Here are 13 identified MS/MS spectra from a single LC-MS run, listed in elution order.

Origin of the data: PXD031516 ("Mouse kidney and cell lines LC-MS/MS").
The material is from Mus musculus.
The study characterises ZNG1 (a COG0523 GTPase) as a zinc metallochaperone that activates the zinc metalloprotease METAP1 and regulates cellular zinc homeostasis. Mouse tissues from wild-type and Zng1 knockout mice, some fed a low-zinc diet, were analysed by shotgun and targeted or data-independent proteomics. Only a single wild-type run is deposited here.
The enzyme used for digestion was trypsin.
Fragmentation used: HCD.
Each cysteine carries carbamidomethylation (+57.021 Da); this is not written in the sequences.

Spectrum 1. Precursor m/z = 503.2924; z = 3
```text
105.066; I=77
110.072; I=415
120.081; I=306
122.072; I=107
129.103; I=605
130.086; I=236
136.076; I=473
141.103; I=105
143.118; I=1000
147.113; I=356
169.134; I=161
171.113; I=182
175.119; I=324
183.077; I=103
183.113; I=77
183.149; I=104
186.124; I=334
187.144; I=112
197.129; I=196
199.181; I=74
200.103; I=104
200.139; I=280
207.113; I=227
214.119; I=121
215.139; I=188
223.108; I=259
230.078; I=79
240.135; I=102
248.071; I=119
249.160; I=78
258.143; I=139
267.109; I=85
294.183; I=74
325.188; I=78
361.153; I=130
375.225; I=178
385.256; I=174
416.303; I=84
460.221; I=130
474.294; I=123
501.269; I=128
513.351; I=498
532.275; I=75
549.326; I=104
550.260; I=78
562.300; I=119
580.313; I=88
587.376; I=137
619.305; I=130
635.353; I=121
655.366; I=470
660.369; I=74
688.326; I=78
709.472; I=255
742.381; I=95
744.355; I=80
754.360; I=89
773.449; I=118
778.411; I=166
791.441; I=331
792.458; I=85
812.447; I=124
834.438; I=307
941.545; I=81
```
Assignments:
y(1): 147.113
y(4): 513.351
y(6): 709.472
b(2): 230.078
y(1)-H2O: 129.103
y(1)-NH3: 130.086
y(3)-NH3^2+: 200.139
Sequences that fit:
- NDNDLKVPVPLRK | 90%
Bonds covered: 4 of 12; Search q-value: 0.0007; From protein: Serine/threonine-protein kinase 10 (Stk10, O55098); Protein positions: 399-411

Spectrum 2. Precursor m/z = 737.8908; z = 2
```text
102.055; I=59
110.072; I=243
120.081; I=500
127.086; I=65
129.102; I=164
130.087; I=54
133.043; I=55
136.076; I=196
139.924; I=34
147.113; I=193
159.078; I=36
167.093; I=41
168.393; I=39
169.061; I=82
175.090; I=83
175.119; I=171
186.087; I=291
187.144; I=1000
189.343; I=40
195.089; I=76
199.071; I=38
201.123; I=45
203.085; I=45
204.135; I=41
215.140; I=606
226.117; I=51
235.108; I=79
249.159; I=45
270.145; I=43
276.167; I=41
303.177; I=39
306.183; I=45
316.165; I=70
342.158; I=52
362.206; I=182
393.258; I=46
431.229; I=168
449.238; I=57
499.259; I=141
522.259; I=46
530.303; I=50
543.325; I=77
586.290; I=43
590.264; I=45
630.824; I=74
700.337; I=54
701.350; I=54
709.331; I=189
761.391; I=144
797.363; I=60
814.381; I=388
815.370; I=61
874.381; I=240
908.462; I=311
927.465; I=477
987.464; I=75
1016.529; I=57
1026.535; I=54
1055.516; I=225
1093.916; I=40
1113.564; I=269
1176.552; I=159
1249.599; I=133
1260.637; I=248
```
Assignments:
y(1): 147.113
y(4): 499.259
y(5): 586.290
y(6): 700.337
y(7): 814.381
y(8): 927.465
y(9): 1026.535
y(11): 1260.637
y(11)^2+: 630.824
b(2): 215.140
b(3): 362.206
b(4): 449.238
b(10): 1113.564
y(1)-H2O: 129.102
y(1)-NH3: 130.087
y(6)-NH3^2+: 342.158
y(7)-NH3: 797.363
b(4)-H2O: 431.229
b(5)-H2O: 530.303
a(2): 187.144
int. FS: 235.108
imm(H): 110.072
imm(F): 120.081
Sequences that fit:
- TLFSVINNSHNTK | 99%
Bonds covered: 10 of 12; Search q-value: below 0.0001; From protein: Sister chromatid cohesion protein PDS5 homolog A (Pds5a, Q6A026); Protein positions: 169-181

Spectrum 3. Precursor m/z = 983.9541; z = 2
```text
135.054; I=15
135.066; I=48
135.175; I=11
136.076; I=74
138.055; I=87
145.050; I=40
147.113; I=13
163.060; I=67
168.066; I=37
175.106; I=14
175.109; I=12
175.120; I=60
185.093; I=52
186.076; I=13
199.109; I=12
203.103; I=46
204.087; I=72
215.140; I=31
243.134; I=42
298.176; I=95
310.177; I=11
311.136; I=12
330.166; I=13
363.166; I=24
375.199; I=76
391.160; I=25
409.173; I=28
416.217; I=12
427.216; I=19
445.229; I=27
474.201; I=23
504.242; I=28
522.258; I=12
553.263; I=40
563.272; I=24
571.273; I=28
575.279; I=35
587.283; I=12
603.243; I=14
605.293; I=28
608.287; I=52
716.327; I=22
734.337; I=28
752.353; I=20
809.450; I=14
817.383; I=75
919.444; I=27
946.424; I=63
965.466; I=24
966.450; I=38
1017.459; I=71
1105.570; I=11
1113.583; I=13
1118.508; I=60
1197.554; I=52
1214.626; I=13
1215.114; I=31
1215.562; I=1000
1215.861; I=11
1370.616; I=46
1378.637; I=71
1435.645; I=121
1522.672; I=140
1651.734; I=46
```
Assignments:
y(1): 175.120
y(3): 375.199
y(4): 504.242
y(5): 575.279
y(7): 817.383
y(8): 946.424
y(9): 1017.459
y(10): 1118.508
y(11): 1215.562
y(11)^2+: 608.287
y(12): 1378.637
y(13): 1435.645
y(14): 1522.672
y(15): 1651.734
b(2): 203.103
b(4): 445.229
b(7): 752.353
y(11)-H2O: 1197.554
b(2)-H2O: 185.093
b(3)-H2O: 298.176
b(4)-H2O: 427.216
b(6)-H2O: 571.273
b(7)-H2O: 734.337
a(2): 175.106
int. PT: 199.109
int. TL: 215.140
int. LE: 243.134
int. LES: 330.166
imm(Y): 136.076
Sequences that fit:
- TTLESGYPTAENQAEAER | 99%
Bonds covered: 14 of 17; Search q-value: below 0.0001; From protein: mRNA export factor GLE1 (Gle1, Q8R322); Protein positions: 298-315

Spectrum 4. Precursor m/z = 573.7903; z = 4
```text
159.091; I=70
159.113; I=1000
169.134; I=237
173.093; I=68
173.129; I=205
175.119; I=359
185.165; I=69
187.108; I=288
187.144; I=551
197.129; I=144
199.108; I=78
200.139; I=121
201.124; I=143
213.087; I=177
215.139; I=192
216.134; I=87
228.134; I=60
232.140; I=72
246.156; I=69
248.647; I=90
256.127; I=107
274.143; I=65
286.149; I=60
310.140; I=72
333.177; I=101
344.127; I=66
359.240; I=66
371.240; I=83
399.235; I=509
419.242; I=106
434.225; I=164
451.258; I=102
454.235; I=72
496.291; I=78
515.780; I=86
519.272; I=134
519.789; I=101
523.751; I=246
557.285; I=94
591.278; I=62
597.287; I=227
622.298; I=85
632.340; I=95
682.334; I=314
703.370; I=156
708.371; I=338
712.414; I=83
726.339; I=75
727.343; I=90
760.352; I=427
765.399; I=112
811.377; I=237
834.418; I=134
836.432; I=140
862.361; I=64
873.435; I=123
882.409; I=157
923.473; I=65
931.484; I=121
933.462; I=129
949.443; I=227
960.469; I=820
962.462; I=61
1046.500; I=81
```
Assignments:
y(1): 175.119
y(2): 232.140
y(6): 708.371
y(7): 765.399
y(8): 836.432
y(9): 923.473
y(11)^2+: 591.278
b(2): 215.139
y(13)-H2O^2+: 682.334
b(2)-H2O: 197.129
a(2): 187.144
Sequences that fit:
- TLPVQEKDTVEESAGPHLEGR | 90%
Bonds covered: 8 of 20; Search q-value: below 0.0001; From protein: NADH dehydrogenase (Ubiquinone) flavoprotein 3 (Ndufv3, Q91WP8); Protein positions: 379-399

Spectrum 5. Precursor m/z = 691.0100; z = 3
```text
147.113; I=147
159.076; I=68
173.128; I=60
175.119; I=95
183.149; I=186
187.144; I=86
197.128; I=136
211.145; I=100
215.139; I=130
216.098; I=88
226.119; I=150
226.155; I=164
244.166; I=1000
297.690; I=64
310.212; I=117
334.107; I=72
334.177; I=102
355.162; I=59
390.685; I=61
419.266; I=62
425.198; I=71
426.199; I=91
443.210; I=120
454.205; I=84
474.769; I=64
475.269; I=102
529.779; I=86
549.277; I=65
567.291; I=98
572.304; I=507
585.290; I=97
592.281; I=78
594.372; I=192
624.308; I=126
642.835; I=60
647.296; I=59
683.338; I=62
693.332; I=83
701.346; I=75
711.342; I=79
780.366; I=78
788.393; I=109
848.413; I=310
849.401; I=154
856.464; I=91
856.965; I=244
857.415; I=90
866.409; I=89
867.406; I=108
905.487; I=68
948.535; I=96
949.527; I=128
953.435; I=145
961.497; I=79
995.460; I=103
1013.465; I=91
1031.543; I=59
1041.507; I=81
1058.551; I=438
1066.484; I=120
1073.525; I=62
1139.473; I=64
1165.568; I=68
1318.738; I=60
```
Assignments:
y(1): 147.113
y(5): 572.304
y(6): 701.346
y(7): 848.413
y(8): 961.497
y(9): 1058.551
y(9)^2+: 529.779
b(2): 159.076
b(5): 454.205
b(6): 567.291
b(7): 624.308
b(8): 711.342
b(10)^2+: 443.210
b(11): 1013.465
y(6)-H2O: 683.338
y(10)-NH3^2+: 585.290
b(6)-H2O: 549.277
b(8)-H2O: 693.332
b(9)-H2O: 780.366
b(9)-H2O^2+: 390.685
b(11)-H2O: 995.460
int. EPQ: 355.162
int. EPQA: 426.199
Sequences that fit:
- SAHGTLGSSSQPLFEPQAEK | 99%
Bonds covered: 12 of 19; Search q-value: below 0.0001; From protein: Solute carrier organic anion transporter family member 4A1 (Slco4a1, Q8K078); Protein positions: 45-64

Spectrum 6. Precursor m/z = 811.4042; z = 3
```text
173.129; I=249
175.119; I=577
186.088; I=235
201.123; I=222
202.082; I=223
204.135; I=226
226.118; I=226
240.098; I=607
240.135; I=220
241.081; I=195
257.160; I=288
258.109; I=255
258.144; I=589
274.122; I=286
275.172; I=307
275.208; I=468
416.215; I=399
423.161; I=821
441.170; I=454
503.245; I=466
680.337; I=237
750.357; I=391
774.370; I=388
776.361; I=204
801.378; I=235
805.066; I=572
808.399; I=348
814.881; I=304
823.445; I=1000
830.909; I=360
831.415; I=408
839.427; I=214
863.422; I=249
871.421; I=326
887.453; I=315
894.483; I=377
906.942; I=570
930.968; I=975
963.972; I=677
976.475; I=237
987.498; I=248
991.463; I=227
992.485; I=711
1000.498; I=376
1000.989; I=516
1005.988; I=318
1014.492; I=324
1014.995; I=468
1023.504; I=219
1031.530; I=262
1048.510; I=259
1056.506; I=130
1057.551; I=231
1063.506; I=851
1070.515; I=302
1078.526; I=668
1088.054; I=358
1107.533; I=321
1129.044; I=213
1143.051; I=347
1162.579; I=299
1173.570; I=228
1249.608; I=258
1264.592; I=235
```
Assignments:
y(2): 275.208
y(14)^2+: 774.370
y(15)^2+: 830.909
y(16)^2+: 887.453
y(17)^2+: 930.968
y(20)^2+: 1088.054
b(2): 258.109
b(2)-H2O: 240.098
b(2)-NH3: 241.081
b(4)-H2O: 441.170
y(15)^2+ 13C: 831.415
Sequences that fit:
- EQNSLSLLEASEADRDAVNDKK | 90%
Bonds covered: 6 of 21; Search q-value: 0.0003; From protein: Arginine/serine-rich protein PNISR (Pnisr, A2AJT4); Protein positions: 462-483

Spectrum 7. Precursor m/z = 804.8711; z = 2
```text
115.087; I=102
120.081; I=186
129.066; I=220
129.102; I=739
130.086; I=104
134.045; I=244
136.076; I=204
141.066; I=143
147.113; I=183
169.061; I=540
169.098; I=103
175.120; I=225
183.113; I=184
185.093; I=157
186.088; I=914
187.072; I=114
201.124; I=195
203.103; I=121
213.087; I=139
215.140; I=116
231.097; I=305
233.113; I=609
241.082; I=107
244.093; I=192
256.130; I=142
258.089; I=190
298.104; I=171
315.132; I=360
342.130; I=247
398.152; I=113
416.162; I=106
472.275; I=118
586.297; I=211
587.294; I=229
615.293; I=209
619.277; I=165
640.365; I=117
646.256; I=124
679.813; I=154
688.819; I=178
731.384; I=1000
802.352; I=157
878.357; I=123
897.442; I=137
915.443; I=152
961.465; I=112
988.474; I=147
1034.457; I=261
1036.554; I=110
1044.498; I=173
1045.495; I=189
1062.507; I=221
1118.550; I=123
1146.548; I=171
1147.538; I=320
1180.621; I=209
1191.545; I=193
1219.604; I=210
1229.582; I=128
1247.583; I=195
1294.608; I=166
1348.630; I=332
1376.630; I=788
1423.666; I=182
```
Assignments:
y(1): 134.045
y(2): 233.113
y(8): 878.357
y(9): 1034.457
y(10): 1147.538
y(11): 1294.608
y(12): 1423.666
b(2): 186.088
b(3): 315.132
b(6): 731.384
b(8): 988.474
b(9): 1045.495
b(10): 1146.548
b(11): 1247.583
b(12): 1376.630
b(12)^2+: 688.819
b(2)-NH3: 169.061
b(3)-NH3: 298.104
b(11)-H2O: 1229.582
b(11)-H2O^2+: 615.293
b(12)-H2O^2+: 679.813
a(10): 1118.550
a(12): 1348.630
int. TT-H2O: 185.093
int. TT: 203.103
int. TE-H2O: 213.087
int. TE: 231.097
int. PC: 258.089
int. PCGT: 416.162
int. PCGTTE: 646.256
imm(F): 120.081
Sequences that fit:
- GQEFLRPCGTTEVD | 99%
Bonds covered: 11 of 13; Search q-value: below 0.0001; From protein: Prolyl 4-hydroxylase subunit alpha-2 (P4ha2, Q60716); Protein positions: 524-537

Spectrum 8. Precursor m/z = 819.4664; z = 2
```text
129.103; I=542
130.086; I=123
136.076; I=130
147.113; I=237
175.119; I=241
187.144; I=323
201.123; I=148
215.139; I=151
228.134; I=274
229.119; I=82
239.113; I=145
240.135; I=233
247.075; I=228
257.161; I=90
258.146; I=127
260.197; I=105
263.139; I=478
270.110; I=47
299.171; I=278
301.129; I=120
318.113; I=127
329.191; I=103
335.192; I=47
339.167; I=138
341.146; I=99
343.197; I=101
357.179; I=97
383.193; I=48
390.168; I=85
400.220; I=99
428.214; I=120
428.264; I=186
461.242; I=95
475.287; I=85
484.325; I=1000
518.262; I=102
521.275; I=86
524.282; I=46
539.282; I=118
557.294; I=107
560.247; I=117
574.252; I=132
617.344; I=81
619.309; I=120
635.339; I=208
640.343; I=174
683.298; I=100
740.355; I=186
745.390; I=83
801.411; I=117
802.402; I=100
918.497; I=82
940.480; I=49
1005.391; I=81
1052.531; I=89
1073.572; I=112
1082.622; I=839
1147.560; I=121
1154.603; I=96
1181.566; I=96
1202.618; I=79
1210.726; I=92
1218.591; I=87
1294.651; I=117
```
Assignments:
y(1): 175.119
y(4): 484.325
y(10): 1082.622
y(11): 1210.726
b(2): 228.134
b(3): 299.171
b(4): 428.214
b(11): 1154.603
y(2)-NH3: 257.161
b(5)-NH3: 539.282
a(4): 400.220
Sequences that fit:
- LNAEKPSSIVDPLVR | 90%
Bonds covered: 6 of 14; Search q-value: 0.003; From protein: 1-phosphatidylinositol 4,5-bisphosphate phosphodiesterase delta-3 (Plcd3, Q8K2J0); Protein positions: 671-685

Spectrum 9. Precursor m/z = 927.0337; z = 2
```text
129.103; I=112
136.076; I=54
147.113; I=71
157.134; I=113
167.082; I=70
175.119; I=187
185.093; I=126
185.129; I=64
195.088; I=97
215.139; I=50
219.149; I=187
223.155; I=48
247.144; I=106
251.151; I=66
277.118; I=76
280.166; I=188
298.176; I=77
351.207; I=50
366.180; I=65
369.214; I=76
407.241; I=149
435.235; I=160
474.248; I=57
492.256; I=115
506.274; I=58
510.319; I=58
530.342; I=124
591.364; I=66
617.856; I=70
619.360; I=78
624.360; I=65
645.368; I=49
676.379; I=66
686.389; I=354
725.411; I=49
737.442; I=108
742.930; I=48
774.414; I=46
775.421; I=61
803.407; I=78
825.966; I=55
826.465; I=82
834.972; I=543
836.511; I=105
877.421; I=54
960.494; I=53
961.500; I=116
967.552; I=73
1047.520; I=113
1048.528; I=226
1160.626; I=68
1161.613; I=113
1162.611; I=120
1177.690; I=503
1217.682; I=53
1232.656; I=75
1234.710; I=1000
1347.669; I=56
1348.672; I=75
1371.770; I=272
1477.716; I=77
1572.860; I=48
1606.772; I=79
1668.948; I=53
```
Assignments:
y(1): 175.119
y(4): 510.319
y(5): 624.360
y(6): 737.442
y(7): 836.511
y(8): 967.552
y(10): 1177.690
y(11): 1234.710
y(11)^2+: 617.856
y(12): 1371.770
y(12)^2+: 686.389
y(13)^2+: 742.930
y(15): 1668.948
y(15)^2+: 834.972
b(2): 185.129
b(4): 369.214
b(6): 619.360
b(7): 676.379
y(11)-NH3: 1217.682
y(15)-H2O^2+: 825.966
y(15)-NH3^2+: 826.465
b(4)-H2O: 351.207
a(2): 157.134
a(6): 591.364
int. PS-H2O: 167.082
int. PS: 185.093
int. HG: 195.088
int. LH-CO: 223.155
int. LH: 251.151
int. IPS-H2O: 280.166
int. IPS: 298.176
int. PSLH: 435.235
int. PSLHG: 492.256
Sequences that fit:
- AIPSLHGPLMVLNHVVR | 99%
Bonds covered: 11 of 16; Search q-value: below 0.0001; From protein: Ran GTPase-activating protein 1 (Rangap1, P46061); Protein positions: 533-549
Likely co-fragmented peptide: VFEEDALSWEDKLNR, charge 2, m/z 925.95; its peaks: b(2) 247.144, y(4) 530.342, y(5) 645.368, y(6) 774.414, y(7) 960.494, y(8) 1047.520

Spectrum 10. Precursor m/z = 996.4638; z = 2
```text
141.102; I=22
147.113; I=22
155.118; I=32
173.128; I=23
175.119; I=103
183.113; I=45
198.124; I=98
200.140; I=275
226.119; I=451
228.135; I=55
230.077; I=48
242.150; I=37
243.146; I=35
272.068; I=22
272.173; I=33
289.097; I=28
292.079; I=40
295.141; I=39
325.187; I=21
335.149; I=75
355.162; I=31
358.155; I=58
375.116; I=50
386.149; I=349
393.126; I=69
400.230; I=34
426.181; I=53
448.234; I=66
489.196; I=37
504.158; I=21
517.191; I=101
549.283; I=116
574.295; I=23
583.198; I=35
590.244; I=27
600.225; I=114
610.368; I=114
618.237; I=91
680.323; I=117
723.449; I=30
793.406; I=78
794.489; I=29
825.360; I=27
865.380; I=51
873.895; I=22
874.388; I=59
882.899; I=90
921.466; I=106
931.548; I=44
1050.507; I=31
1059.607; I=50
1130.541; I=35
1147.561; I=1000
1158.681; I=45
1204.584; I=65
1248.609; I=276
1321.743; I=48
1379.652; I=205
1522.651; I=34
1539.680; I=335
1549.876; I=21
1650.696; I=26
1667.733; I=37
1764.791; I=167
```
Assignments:
y(1): 175.119
y(2): 335.149
y(3): 448.234
y(4): 549.283
y(5): 680.323
y(6): 793.406
y(7): 921.466
y(8): 1050.507
y(9): 1147.561
y(10): 1248.609
y(11): 1379.652
y(12): 1539.680
y(13): 1667.733
y(14): 1764.791
y(14)^2+: 882.899
b(2): 228.135
b(3): 325.187
y(9)-NH3: 1130.541
y(12)-NH3: 1522.651
y(13)-H2O^2+: 825.360
y(14)-H2O^2+: 873.895
y(14)-NH3^2+: 874.388
a(2): 200.140
int. PQ-CO: 198.124
int. PQ: 226.119
int. QL: 242.150
int. QC: 289.097
int. CM: 292.079
int. PEQ: 355.162
int. CMT-H2O: 375.116
int. PQC: 386.149
int. CMT: 393.126
int. PQCM: 517.191
int. PQCMT: 618.237
Sequences that fit:
- NIPQCMTPEQLMTLCR | 99%
Bonds covered: 14 of 15; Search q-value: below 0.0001; From protein: HEAT repeat-containing protein 3 (Heatr3, Q8BQM4); Protein positions: 529-544

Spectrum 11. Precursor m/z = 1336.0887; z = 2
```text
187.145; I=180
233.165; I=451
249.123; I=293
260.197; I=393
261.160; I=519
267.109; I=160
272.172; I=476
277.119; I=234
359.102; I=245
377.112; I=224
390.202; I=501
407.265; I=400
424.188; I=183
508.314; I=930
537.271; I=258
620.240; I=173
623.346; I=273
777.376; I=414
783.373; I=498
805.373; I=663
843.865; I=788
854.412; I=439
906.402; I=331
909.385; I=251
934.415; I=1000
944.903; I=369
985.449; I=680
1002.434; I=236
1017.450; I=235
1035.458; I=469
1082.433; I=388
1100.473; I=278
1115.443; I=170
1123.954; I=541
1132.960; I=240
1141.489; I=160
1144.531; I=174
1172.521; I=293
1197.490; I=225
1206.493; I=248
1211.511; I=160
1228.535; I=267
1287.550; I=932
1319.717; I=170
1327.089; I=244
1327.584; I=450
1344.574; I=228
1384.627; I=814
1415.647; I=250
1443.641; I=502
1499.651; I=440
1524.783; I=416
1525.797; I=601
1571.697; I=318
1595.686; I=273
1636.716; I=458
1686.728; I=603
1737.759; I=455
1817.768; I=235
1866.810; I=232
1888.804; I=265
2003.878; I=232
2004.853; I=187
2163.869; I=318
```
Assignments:
y(2): 260.197
y(3): 407.265
y(4): 508.314
y(5): 623.346
y(6): 783.373
y(7): 854.412
y(8): 985.449
y(9): 1100.473
y(10): 1228.535
y(12): 1384.627
y(13): 1499.651
y(14): 1636.716
y(15): 1737.759
y(16): 1866.810
y(17): 2003.878
y(17)^2+: 1002.434
y(19)^2+: 1141.489
b(2): 261.160
b(3): 390.202
b(4): 537.271
b(6): 805.373
b(7): 934.415
b(8): 1035.458
b(9): 1172.521
b(10): 1287.550
b(11): 1344.574
b(12): 1443.641
b(13): 1571.697
b(14): 1686.728
b(14)^2+: 843.865
b(15): 1817.768
b(15)^2+: 909.385
b(16): 1888.804
b(16)^2+: 944.903
b(18): 2163.869
b(18)^2+: 1082.433
b(19)^2+: 1132.960
b(20)^2+: 1206.493
y(10)-NH3: 1211.511
b(8)-H2O: 1017.450
b(19)-H2O^2+: 1123.954
b(20)-H2O^2+: 1197.490
a(2): 233.165
a(6): 777.376
a(9): 1144.531
a(12): 1415.647
precursor-H2O^2+: 1327.089
int. TF: 249.123
int. HE: 267.109
int. FE: 277.119
int. CDT-H2O: 359.102
int. CDT: 377.112
int. FEF: 424.188
precursor-H2O^2+ 13C: 1327.584
Sequences that fit:
- LFEFMHETHDGVQDMACDTFIK | 99%
Bonds covered: 19 of 21; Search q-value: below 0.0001; From protein: Exportin-1 (Xpo1, Q6P5F9); Protein positions: 569-590

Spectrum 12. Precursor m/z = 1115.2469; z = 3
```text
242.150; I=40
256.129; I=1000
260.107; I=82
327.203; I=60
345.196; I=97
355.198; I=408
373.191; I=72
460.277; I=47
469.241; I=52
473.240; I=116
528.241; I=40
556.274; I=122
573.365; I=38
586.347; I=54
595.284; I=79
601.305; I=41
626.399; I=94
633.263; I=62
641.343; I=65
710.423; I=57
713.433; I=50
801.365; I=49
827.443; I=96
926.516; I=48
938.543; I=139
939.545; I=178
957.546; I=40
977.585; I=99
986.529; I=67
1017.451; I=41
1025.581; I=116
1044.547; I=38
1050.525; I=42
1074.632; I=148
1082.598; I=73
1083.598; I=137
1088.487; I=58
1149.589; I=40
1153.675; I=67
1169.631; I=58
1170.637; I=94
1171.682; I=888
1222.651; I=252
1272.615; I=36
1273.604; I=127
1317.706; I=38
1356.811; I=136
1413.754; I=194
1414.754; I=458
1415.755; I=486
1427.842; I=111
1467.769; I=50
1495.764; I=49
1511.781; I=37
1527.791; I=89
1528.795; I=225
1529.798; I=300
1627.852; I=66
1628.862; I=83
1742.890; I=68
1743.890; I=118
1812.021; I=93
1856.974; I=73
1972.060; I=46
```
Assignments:
y(4): 460.277
y(5): 573.365
y(6): 710.423
y(9): 977.585
y(10): 1074.632
y(11): 1171.682
y(11)^2+: 586.347
y(13): 1356.811
y(14): 1427.842
y(17): 1812.021
y(18): 1972.060
y(18)^2+: 986.529
y(22)^2+: 1222.651
b(3): 256.129
b(4): 355.198
b(5): 469.241
b(6): 556.274
y(11)-H2O: 1153.675
b(7)-H2O: 595.284
a(4): 327.203
int. AAV: 242.150
int. PLFD: 473.240
int. PTWAGK: 641.343
Sequences that fit:
- [+42.0106]-AAAVNSGSSLPLFDCPTWAGKPPPGLHLDVVK | 90%
Bonds covered: 15 of 31; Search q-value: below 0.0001; From protein: Nuclear inhibitor of protein phosphatase 1 (Ppp1r8, Q8R3G1); Protein positions: 2-33

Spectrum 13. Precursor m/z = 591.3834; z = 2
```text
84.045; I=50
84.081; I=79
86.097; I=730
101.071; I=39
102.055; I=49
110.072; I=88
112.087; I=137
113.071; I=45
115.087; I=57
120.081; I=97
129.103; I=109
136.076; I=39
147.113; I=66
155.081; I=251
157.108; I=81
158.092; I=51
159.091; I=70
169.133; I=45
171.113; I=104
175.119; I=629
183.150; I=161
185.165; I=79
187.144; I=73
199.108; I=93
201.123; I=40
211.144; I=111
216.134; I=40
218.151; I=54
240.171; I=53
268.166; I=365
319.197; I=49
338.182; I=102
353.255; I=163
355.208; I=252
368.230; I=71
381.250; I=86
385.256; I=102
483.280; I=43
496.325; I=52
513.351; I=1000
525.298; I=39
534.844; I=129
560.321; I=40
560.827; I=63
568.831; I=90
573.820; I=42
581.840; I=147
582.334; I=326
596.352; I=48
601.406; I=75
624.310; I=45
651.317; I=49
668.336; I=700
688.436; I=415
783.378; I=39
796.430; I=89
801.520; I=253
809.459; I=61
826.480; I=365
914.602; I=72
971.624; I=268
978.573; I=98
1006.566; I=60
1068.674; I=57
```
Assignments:
y(1): 175.119
y(5): 601.406
y(6): 688.436
y(7): 801.520
y(8): 914.602
y(9): 971.624
y(10): 1068.674
y(10)^2+: 534.844
b(2): 211.144
b(3): 268.166
b(4): 381.250
y(1)-H2O: 157.108
y(1)-NH3: 158.092
a(2): 183.150
a(3): 240.171
a(4): 353.255
imm(L/I): 86.097
imm(R-NH3): 112.087
Sequences that fit:
- LPGLISSLLLR | 99%
Bonds covered: 7 of 10; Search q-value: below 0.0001; From protein: tRNA (32-2'-O)-methyltransferase regulator THADA (Thada, A8C756); Protein positions: 269-279